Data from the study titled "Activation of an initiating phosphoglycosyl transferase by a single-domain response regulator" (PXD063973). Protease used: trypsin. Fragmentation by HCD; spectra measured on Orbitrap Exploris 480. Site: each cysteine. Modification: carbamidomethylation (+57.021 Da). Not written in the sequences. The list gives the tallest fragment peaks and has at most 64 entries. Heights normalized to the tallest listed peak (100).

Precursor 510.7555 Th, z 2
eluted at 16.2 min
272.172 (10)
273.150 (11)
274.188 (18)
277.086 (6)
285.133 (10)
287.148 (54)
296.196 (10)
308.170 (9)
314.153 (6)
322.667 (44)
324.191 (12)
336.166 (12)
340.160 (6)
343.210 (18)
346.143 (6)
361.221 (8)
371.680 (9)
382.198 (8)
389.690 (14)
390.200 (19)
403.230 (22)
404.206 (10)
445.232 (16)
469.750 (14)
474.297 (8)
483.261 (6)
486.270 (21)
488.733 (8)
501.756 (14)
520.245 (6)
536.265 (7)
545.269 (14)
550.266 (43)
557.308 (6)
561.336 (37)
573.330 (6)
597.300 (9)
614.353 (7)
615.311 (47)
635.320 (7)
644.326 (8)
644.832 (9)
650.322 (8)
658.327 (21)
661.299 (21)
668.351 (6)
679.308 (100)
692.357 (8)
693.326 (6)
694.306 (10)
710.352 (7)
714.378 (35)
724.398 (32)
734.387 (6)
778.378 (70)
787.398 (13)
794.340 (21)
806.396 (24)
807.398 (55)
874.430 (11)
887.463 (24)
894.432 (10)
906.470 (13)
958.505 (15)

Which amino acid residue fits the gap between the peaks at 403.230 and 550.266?
With a residue mass of 147.035, methionine (M) with oxidation matches the gap of 147.036.

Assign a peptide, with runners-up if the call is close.
ELVEM(ox)EVR
Confidence: 0.99

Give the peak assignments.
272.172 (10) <unknown>
273.150 (11) <unknown>
274.188 (18) <y2>
277.086 (6) <unknown>
285.133 (10) <unknown>
287.148 (54) <unknown>
296.196 (10) <unknown>
308.170 (9) <unknown>
314.153 (6) <unknown>
322.667 (44) <unknown>
324.191 (12) <b3-H2O>
336.166 (12) <unknown>
340.160 (6) <y5++>
343.210 (18) <unknown>
346.143 (6) <unknown>
361.221 (8) <unknown>
371.680 (9) <unknown>
382.198 (8) <unknown>
389.690 (14) <y6++>
390.200 (19) <unknown>
403.230 (22) <y3>
404.206 (10) <unknown>
445.232 (16) <unknown>
469.750 (14) <unknown>
474.297 (8) <unknown>
483.261 (6) <unknown>
486.270 (21) <y4-CH4SO>
488.733 (8) <unknown>
501.756 (14) <unknown>
520.245 (6) <unknown>
536.265 (7) <unknown>
545.269 (14) <unknown>
550.266 (43) <y4>
557.308 (6) <unknown>
561.336 (37) <unknown>
573.330 (6) <unknown>
597.300 (9) <unknown>
614.353 (7) <unknown>
615.311 (47) <y5-CH4SO>
635.320 (7) <unknown>
644.326 (8) <unknown>
644.832 (9) <unknown>
650.322 (8) <unknown>
658.327 (21) <unknown>
661.299 (21) <y5-H2O>
668.351 (6) <unknown>
679.308 (100) <y5>
692.357 (8) <unknown>
693.326 (6) <unknown>
694.306 (10) <unknown>
710.352 (7) <unknown>
714.378 (35) <y6-CH4SO>
724.398 (32) <unknown>
734.387 (6) <unknown>
778.378 (70) <y6>
787.398 (13) <unknown>
794.340 (21) <unknown>
806.396 (24) <unknown>
807.398 (55) <unknown>
874.430 (11) <y7-NH3>
887.463 (24) <unknown>
894.432 (10) <unknown>
906.470 (13) <unknown>
958.505 (15) <unknown>
Likely interfering peptide: HVAHQAYYSLVSR [z=3] - 308.170 [b3]; 361.221 [y3]; 445.232 [b4]; 561.336 [y5]; 644.326 [b6]; 724.398 [y6]; 887.463 [y7]; 958.505 [y8]